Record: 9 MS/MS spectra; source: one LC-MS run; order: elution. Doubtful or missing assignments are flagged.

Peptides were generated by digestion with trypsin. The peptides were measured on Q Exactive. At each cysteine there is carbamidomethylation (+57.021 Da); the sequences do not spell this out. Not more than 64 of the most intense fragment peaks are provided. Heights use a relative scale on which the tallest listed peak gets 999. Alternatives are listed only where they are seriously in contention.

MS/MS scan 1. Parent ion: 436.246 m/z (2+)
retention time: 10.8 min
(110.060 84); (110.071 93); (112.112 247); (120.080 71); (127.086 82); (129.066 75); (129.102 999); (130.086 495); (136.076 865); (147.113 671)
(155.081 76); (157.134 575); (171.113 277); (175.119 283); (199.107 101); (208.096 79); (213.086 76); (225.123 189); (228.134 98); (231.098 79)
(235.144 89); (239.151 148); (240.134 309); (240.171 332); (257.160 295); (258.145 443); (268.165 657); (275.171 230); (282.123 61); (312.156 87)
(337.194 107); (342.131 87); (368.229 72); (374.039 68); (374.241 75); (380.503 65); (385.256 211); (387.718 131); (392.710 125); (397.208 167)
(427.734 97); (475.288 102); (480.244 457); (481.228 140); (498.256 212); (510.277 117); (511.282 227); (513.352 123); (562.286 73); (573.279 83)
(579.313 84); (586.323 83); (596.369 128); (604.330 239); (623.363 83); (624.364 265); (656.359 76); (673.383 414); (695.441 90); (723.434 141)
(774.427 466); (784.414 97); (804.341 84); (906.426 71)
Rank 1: [Delta:H(2)C(2)]-LQETVQK
Confidence: 0.90
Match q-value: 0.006
Assignments:
mz,ion
129.102,y(1)-H2O
147.113,y(1)
268.165,b(2)
130.086,y(1)-NH3
480.244,b(4)-H2O
258.145,y(2)-NH3
240.171,a(2)
257.160,y(2)-H2O
112.112,a(1)
604.330,y(5)
275.171,y(2)
498.256,b(4)
397.208,b(3)
481.228,b(4)-NH3
475.288,y(4)
427.734,prec-NH3²⁺
579.313,b(5)-H2O
586.323,y(5)-H2O
374.241,y(3)

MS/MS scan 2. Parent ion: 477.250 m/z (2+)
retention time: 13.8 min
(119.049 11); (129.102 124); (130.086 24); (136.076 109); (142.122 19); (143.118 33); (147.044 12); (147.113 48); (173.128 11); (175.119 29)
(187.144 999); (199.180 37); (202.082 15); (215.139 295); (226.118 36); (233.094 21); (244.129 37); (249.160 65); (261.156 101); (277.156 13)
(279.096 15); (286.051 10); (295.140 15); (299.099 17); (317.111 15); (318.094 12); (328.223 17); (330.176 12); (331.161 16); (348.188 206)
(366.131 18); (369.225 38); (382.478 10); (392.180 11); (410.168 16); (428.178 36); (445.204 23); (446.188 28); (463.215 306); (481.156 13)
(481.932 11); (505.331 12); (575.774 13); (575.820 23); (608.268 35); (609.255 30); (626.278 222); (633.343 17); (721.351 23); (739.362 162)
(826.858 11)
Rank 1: TLIYN[Deamidated]SNK
Confidence: 0.99
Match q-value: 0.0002
Assignments:
mz,ion
187.144,a(2)
463.215,y(4)
215.139,b(2)
626.278,y(5)
348.188,y(3)
739.362,y(6)
129.102,y(1)-H2O
136.076,imm. Y
261.156,y(2)
249.160,IY-CO internal
147.113,y(1)
244.129,y(2)-NH3
608.268,y(5)-H2O
609.255,y(5)-NH3
446.188,y(4)-NH3
130.086,y(1)-NH3
721.351,y(6)-H2O
445.204,y(4)-H2O
366.131,YN[Deamidated]S internal
299.099,N[Deamidated]SN-H2O internal
328.223,b(3)
331.161,y(3)-NH3
279.096,YN[Deamidated] internal
202.082,SN internal
317.111,N[Deamidated]SN internal
277.156,IY internal
330.176,y(3)-H2O
392.180,IYN[Deamidated] internal

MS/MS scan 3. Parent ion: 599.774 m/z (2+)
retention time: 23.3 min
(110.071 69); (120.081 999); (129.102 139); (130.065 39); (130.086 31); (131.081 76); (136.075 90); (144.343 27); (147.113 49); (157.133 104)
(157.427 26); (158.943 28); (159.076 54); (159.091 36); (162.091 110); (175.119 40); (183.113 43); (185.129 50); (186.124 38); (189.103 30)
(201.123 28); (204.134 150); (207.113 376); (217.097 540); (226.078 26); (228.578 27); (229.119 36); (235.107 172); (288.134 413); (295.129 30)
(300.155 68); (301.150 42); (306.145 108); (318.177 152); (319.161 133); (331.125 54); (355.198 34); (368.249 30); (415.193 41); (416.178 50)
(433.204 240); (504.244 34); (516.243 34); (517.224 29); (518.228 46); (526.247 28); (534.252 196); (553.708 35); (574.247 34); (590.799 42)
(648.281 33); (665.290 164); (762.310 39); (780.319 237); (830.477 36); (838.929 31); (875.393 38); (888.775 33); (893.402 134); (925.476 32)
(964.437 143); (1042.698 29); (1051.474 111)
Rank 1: FSALDMTNN[Deamidated]GK
Confidence: 0.80
Could also be: FSALDMTN[Deamidated]NGK (prob. 0.20)
Assignments under the best match:
mz,ion
120.081,imm. F
217.097,b(2)-H2O
288.134,b(3)-H2O
207.113,a(2)
433.204,y(4)
780.319,y(7)
534.252,b(5)
235.107,b(2)
665.290,b(6)
204.134,y(2)
964.437,y(9)
129.102,y(1)-H2O
893.402,y(8)
319.161,y(3)
1051.474,y(10)
306.145,b(3)
157.133,AL-CO internal
131.081,SA-CO internal
300.155,ALD internal
159.076,SA internal
331.125,TNN[Deamidated] internal
416.178,y(4)-NH3
185.129,AL internal
147.113,y(1)
301.150,y(3)-H2O
415.193,y(4)-H2O
762.310,y(7)-H2O
875.393,y(8)-H2O
186.124,y(2)-H2O
229.119,LD internal
516.243,b(5)-H2O
130.086,y(1)-NH3
517.224,y(5)-NH3
201.123,LD-CO internal

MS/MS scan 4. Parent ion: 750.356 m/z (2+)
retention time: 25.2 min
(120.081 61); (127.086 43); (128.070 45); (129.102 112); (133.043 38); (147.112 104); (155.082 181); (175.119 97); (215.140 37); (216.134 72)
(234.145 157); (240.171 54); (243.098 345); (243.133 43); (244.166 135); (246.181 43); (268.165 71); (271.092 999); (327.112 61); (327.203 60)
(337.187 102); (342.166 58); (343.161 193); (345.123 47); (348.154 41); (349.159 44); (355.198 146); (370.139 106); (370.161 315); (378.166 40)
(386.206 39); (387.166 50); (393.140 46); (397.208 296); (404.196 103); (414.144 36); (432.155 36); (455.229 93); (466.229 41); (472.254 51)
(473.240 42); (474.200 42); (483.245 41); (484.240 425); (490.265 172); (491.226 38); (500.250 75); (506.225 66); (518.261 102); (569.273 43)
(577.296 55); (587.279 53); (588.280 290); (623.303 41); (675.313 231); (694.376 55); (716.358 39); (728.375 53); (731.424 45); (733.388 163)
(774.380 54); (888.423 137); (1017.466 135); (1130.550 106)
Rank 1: [Delta:H(2)C(2)]-DEVLENVSPSCPK
Confidence: 0.85
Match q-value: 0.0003
Assignments:
mz,ion
271.092,b(2)
243.098,a(2)
370.161,b(3)
588.280,y(5)
675.313,y(6)
343.161,ENV internal
888.423,y(8)
244.166,y(2)
1017.466,y(9)
129.102,y(1)-H2O
1130.550,y(10)
147.112,y(1)
404.196,y(3)
327.112,PSC-H2O internal
342.166,a(3)
774.380,y(7)
387.166,y(3)-NH3
345.123,PSC internal
243.133,LE internal
474.200,y(4)-NH3
483.245,b(4)
133.043,imm. C(cam)
491.226,y(4)
215.140,LE-CO internal
432.155,SPSC internal

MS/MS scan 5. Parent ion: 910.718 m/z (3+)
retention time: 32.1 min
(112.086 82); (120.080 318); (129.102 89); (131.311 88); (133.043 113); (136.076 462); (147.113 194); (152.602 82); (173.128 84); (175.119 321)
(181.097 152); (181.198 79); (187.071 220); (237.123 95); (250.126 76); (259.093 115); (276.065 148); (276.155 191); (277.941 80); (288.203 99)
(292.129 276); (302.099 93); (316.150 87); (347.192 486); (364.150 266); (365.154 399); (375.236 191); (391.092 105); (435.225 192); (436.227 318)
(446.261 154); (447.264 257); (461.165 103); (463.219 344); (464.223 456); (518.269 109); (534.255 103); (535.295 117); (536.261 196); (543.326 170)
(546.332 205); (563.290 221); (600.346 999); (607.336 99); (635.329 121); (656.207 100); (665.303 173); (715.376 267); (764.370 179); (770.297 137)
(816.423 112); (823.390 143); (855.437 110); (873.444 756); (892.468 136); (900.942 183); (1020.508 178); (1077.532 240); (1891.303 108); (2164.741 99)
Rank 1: YQYGEEVTYDCDEGFGTDGPASIR with an M+1 precursor
Confidence: 0.99
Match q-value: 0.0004
Assignments:
mz,ion
600.346,y(6)
873.444,y(9)
136.076,imm. Y
175.119,y(1)
120.080,imm. F
292.129,b(2)
715.376,y(7)
1077.532,y(11)
375.236,y(3)
1020.508,y(10)
543.326,y(5)
770.297,b(6)
133.043,imm. C(cam)
816.423,y(8)
855.437,y(9)-H2O
391.092,DCD internal
288.203,y(2)
302.099,DEG internal
112.086,imm. R-NH3

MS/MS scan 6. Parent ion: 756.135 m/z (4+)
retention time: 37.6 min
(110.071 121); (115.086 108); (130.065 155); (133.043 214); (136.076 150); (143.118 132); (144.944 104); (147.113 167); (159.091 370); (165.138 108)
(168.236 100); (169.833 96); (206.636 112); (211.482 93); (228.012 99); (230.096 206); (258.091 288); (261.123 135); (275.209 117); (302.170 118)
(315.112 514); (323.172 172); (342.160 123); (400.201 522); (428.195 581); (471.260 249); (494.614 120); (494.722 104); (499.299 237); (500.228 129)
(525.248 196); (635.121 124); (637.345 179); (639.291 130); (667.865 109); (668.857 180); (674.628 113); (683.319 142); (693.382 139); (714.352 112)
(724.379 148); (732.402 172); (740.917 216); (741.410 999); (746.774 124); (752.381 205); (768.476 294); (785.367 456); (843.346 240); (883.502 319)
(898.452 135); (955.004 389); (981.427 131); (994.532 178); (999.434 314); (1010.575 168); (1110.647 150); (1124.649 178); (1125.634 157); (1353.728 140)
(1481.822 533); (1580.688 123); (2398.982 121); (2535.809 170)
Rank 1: WSSPPQCVGLPCGLPPYIQN[Deamidated]GVISHKK with an M+1 precursor
Confidence: 0.90
Assignments:
mz,ion
741.410,y(13)²⁺
428.195,GLPC internal
1481.822,y(13)
315.112,PCG internal
955.004,y(17)²⁺
159.091,imm. W
883.502,y(8)
999.434,b(9)
768.476,y(7)
471.260,LPPY internal
843.346,b(7)
499.299,y(4)
133.043,imm. C(cam)
525.248,PCGLP internal
994.532,y(9)-NH3
1124.649,y(10)
323.172,PPQ internal
732.402,y(13)-H2O²⁺
147.113,y(1)
136.076,imm. Y
683.319,b(6)
981.427,b(9)-H2O
639.291,PPQCVG internal
110.071,imm. H
494.614,y(13)³⁺
275.209,y(2)
714.352,PPYIQN[Deamidated] internal
206.636,y(3)²⁺

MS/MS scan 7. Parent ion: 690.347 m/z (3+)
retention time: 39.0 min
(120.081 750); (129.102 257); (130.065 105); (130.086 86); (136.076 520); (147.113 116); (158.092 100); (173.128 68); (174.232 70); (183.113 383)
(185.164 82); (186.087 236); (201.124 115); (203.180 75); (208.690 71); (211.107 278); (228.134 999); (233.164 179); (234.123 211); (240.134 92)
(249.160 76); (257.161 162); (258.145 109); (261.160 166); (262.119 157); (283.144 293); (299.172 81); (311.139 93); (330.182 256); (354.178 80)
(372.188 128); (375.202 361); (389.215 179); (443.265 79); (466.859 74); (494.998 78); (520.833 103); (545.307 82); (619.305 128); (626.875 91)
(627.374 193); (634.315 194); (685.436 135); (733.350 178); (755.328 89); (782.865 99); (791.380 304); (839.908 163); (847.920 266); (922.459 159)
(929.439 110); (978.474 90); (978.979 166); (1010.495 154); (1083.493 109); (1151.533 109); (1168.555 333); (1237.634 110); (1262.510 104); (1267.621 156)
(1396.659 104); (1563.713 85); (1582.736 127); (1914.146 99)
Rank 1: no confident match

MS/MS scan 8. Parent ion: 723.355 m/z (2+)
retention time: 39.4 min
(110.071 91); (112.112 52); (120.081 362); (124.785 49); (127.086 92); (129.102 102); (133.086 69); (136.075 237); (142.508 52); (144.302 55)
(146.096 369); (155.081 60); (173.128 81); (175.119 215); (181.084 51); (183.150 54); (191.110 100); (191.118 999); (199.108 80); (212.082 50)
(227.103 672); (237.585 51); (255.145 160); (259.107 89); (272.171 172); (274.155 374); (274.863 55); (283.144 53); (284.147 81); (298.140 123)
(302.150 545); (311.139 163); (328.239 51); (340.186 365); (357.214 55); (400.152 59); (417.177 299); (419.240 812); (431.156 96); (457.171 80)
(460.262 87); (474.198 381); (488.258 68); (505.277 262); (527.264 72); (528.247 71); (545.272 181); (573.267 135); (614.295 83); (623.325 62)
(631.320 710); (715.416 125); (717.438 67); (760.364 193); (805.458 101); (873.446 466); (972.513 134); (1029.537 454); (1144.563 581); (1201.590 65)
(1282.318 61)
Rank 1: [Delta:H(2)C(2)]-FQDGVLEPDFPR
Confidence: 0.85
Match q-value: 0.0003
Assignments:
mz,ion
419.240,y(3)
631.320,y(5)
227.103,EP internal
1144.563,y(10)
302.150,b(2)
873.446,y(7)
1029.537,y(9)
474.198,b(4)
274.155,a(2)
146.096,a(1)
340.186,LEP internal
120.081,imm. F
417.177,b(3)
175.119,y(1)
760.364,y(6)
545.272,a(5)
272.171,y(2)
255.145,y(2)-NH3
573.267,b(5)
972.513,y(8)
614.295,y(5)-NH3
199.108,EP-CO internal
457.171,b(4)-NH3
400.152,b(3)-NH3

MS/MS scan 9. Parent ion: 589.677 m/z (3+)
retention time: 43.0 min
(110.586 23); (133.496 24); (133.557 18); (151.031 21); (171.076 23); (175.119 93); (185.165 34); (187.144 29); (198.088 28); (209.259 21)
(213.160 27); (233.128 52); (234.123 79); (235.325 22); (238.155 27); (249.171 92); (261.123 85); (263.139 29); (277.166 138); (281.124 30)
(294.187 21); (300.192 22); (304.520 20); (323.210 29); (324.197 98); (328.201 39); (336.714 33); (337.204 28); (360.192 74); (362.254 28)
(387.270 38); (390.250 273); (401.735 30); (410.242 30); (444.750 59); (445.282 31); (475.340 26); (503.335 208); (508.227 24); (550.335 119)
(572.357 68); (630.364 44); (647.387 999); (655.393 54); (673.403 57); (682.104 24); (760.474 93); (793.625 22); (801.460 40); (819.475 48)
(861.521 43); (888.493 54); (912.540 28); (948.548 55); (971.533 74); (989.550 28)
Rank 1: [Delta:H(2)C(2)]-IHLISTQSTIPYVLR
Confidence: 0.85
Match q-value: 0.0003
Assignments:
mz,ion
647.387,y(5)
390.250,b(3)
503.335,b(4)
277.166,b(2)
550.335,y(4)
324.197,y(5)²⁺
175.119,y(1)
760.474,y(6)
249.171,a(2)
261.123,PY internal
360.192,PYV internal
572.357,b(5)-H2O
444.750,b(8)-H2O²⁺
673.403,b(6)-H2O
948.548,y(8)
888.493,b(8)-H2O
233.128,PY-CO internal
819.475,b(7)
630.364,y(5)-NH3
861.521,y(7)
801.460,b(7)-H2O
387.270,y(3)
185.165,VL-CO internal
410.242,b(7)²⁺
263.139,YV internal
989.550,b(9)-H2O
362.254,a(3)
337.204,b(6)-H2O²⁺
213.160,VL internal
475.340,a(4)